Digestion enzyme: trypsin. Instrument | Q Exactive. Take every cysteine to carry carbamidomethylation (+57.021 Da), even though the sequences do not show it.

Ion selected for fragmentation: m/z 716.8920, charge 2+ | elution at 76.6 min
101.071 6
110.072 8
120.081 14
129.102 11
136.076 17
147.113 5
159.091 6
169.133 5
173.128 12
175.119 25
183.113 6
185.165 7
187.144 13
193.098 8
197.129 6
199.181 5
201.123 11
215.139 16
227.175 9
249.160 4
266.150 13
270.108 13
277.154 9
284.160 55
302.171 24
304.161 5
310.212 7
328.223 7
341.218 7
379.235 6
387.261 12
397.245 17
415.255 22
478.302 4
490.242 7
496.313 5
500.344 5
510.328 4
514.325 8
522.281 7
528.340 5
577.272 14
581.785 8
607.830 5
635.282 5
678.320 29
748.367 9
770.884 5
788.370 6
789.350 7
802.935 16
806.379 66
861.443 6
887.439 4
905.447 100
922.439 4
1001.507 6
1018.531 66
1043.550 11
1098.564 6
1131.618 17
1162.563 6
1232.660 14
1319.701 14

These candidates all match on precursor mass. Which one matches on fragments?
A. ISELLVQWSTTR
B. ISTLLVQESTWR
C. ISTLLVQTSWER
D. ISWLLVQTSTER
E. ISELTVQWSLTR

C (ISTLLVQTSWER). Totals of matched b and y ions: 4 for A, 12 for B, 15 for C, 5 for D and 4 for E.

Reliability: 99%
Fragment annotation: y1 (175.12); y2 (304.16); y3 (490.24); y4 (577.27); y5 (678.32); y6 (806.38); y7 (905.45); y8 (1018.53); y9 (1131.62); y10 (1232.66); y11 (1319.70); b2 (201.12); b3 (302.17); b4 (415.26); b5 (528.34); y6-H2O (788.37); y6-NH3 (789.35); y7-H2O (887.44); y8-NH3 (1001.51); y10-H2O^2+ (607.83); b2-H2O (183.11); b3-H2O (284.16); b4-H2O (397.25); b5-H2O (510.33); a2 (173.13); a4 (387.26); a5 (500.34); internal-TL-CO (187.14); internal-TL-H2O (197.13); internal-LL-CO (199.18); internal-TL (215.14); internal-LL (227.18); internal-TLL-H2O (310.21); internal-TLL (328.22); internal-LVQ (341.22); imm(Q) (101.07); imm(W) (159.09)